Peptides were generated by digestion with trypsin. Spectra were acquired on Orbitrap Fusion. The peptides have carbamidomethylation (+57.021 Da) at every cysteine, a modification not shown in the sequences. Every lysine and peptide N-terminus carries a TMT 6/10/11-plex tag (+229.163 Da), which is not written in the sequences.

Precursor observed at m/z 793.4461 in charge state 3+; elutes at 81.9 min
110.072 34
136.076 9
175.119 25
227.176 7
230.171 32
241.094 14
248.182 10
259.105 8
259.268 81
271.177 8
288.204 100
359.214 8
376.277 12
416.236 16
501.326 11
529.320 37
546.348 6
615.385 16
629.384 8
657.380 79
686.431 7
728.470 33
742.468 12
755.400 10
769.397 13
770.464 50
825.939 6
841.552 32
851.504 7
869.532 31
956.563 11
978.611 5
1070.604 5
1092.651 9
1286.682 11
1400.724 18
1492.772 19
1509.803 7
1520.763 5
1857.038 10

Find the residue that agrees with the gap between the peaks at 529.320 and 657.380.
Peak-to-peak difference 128.060; matches glutamine (Q), residue mass 128.059.

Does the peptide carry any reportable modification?
No, there is none to report.

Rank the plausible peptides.
EGIQLVSGGTDNHLILVDLR (very high, 99%)

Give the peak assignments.
110.072 (Imm-H), 175.119 (y(1)), 227.176 (int. LI), 230.171 (tag ion), 271.177 (y(2)-NH3), 288.204 (y(2)), 359.214 (b(1)), 416.236 (b(2)), 501.326 (a(3)), 529.320 (b(3)), 615.385 (y(5)), 629.384 (a(4)), 657.380 (b(4)), 728.470 (y(6)), 742.468 (a(5)), 755.400 (y(14)++), 769.397 (b(13)++), 770.464 (b(5)), 825.939 (b(14)++), 841.552 (y(7)), 869.532 (b(6)), 956.563 (b(7)), 978.611 (y(8)), 1070.604 (b(9)), 1092.651 (y(9)), 1286.682 (b(11)), 1400.724 (b(12)), 1492.772 (y(14)-NH3), 1509.803 (y(14)), 1520.763 (b(13)-NH3)

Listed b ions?
b1, b2, b3, b4, b5, b6, b7, b9, b11, b12, b13 and b14.